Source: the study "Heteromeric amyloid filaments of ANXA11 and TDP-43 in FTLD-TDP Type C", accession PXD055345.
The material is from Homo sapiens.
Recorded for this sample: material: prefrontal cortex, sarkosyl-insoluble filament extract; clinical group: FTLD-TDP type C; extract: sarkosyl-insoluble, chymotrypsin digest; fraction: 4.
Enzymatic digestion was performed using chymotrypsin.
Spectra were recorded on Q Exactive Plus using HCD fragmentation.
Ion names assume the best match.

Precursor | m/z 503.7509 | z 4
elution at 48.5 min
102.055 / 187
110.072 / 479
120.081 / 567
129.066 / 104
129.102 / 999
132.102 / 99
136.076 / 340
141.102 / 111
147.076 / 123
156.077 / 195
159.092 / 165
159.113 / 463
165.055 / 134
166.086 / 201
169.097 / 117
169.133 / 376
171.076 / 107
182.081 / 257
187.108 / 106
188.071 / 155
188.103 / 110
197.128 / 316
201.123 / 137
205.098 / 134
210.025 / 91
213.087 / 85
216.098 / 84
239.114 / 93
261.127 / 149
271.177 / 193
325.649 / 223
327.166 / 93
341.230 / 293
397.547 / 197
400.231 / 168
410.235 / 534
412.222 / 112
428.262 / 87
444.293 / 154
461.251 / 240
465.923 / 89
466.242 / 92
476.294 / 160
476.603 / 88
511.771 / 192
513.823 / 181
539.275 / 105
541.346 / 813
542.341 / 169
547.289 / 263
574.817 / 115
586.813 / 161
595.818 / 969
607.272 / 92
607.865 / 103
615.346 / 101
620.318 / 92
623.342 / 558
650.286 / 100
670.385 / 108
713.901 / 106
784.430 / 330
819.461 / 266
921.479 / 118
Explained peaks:
132.102 y1 +L
444.293 y4 +GVR
541.346 y5 +P
271.177 y5++
670.385 y6 +E
784.430 y7 +N
921.479 y8 +H
461.251 y8++
511.771 y9++ +T
547.289 y10++ +A
595.818 y11++ +P
397.547 y11+++
216.098 b2 +NT
586.813 y11-H2O++
327.166 b3-NH3
188.103 a2
650.286 PATHNE internal
102.055 imm. E
110.072 imm. H
120.081 imm. F
Candidates, best first: {"NTKFESDPATHNEPGVRL": "99%"}
PTMs: none
Mass error: -0.7 ppm
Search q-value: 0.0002
Neutral mass: 2010.974 Da
Order not shown by the fragments: N1-T2, K3-D7, G15-R17